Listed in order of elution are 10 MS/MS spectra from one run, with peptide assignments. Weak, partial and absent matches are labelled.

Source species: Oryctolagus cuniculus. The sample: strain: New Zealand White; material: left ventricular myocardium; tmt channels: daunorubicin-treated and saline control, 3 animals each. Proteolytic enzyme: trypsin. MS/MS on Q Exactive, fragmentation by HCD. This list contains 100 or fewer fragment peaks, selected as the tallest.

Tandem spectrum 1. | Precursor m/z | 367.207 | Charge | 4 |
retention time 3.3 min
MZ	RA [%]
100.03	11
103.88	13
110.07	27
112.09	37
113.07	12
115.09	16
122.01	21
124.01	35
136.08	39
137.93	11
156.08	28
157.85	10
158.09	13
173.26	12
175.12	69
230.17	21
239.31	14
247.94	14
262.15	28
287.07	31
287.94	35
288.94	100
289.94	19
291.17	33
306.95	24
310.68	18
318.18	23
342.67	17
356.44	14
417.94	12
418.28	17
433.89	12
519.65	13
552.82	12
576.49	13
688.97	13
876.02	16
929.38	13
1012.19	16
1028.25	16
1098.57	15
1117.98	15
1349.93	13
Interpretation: unidentified

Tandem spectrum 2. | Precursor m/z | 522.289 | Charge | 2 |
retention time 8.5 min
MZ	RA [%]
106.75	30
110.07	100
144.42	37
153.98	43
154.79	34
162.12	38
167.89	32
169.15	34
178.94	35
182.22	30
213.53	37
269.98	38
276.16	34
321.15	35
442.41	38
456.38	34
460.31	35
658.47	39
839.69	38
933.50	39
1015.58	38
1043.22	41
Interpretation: no peptide assigned

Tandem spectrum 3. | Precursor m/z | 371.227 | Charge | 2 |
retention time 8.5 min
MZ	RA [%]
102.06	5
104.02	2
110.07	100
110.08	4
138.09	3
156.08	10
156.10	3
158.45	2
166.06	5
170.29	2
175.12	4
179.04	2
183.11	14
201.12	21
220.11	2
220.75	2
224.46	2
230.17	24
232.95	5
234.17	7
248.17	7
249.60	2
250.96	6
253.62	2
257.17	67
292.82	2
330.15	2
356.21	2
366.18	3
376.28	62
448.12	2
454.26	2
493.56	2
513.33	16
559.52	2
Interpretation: no peptide assigned

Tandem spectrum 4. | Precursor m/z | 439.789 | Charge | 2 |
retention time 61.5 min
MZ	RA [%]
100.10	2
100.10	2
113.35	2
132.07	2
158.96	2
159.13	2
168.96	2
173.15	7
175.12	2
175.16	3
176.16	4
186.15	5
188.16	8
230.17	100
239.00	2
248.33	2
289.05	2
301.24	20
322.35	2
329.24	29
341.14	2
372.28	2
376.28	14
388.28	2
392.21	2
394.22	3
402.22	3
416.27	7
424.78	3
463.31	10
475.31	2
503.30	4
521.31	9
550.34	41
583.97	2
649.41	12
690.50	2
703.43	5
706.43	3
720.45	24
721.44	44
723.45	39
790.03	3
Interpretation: unassigned

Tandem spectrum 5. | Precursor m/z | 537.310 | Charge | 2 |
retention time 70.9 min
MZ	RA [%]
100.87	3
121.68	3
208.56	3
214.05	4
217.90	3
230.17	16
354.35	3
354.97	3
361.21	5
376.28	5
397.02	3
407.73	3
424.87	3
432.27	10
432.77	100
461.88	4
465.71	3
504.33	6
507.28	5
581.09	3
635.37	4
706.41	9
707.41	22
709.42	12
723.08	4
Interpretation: unassigned

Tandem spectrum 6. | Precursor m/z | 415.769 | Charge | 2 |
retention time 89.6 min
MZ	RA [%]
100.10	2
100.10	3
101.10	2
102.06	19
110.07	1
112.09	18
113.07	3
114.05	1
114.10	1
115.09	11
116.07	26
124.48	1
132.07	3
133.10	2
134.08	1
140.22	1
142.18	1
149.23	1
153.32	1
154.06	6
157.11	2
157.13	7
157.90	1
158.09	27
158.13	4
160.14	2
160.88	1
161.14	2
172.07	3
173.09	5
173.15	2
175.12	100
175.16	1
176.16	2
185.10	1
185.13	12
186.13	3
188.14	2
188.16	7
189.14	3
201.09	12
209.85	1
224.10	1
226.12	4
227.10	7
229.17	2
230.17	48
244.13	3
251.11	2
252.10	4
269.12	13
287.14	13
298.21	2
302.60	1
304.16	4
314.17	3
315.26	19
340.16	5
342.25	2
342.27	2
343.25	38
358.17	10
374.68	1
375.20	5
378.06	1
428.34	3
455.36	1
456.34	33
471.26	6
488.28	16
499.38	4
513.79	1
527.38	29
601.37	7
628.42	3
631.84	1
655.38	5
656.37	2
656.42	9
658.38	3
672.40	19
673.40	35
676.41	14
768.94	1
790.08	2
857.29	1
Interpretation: no peptide assigned

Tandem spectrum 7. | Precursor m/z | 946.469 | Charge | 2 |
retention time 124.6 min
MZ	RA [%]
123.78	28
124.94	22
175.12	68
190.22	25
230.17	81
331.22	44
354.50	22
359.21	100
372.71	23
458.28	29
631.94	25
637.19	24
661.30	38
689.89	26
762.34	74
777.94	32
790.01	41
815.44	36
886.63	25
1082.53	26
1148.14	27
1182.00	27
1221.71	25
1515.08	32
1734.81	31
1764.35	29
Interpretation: [TMT6plex]-EVGAGTAVTDTPEMER
Estimated probability: 90%
Calculated mass: 1890.9196 Da
Cleavages seen: 6 of 15
Marked peaks: [(175.12, "y1"), (230.17, "intact tag"), (331.22, "a1"), (359.21, "b1"), (458.28, "b2"), (661.30, "y5"), (762.34, "y6"), (815.44, "b7")]

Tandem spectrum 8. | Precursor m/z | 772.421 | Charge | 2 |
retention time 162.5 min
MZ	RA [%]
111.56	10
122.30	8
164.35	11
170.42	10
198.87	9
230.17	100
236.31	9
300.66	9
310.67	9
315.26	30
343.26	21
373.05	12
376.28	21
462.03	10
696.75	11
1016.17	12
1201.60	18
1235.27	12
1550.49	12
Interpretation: not identified

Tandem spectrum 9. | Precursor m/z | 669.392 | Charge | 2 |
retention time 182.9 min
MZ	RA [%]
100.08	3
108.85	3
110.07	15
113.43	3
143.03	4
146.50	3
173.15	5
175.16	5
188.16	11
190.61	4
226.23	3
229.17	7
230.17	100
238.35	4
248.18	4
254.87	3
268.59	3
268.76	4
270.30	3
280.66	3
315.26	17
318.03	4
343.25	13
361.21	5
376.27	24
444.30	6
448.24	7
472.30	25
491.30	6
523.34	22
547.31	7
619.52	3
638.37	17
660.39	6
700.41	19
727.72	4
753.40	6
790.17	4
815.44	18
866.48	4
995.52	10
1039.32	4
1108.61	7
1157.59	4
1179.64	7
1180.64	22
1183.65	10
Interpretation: [TMT6plex]-IELDDFK[TMT6plex]
Estimated probability: 95%
Calculated mass: 1336.7644 Da
Cleavages seen: 6 of 6
Marked peaks: [(230.17, "intact tag"), (315.26, "a1"), (343.25, "b1"), (376.27, "y1"), (444.30, "a2"), (472.30, "b2"), (523.34, "y2"), (638.37, "y3"), (660.39, "p-H2O²⁺"), (700.41, "b4"), (753.40, "y4"), (815.44, "b5"), (866.48, "y5"), (995.52, "y6")]

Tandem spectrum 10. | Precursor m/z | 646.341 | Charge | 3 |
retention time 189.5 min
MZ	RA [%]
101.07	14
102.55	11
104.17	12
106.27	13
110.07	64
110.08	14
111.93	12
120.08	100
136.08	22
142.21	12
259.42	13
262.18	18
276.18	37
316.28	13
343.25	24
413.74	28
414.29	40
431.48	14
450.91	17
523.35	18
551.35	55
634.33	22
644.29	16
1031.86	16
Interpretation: [TMT6plex]-IAHFQYQWSLMQR
Estimated probability: 75%
Marked peaks: [(101.07, "immonium Q"), (110.07, "immonium H"), (120.08, "immonium F"), (136.08, "immonium Y"), (276.18, "b3²⁺"), (343.25, "b1"), (413.74, "b5²⁺"), (414.29, "b2"), (523.35, "a3"), (551.35, "b3"), (634.33, "y5")]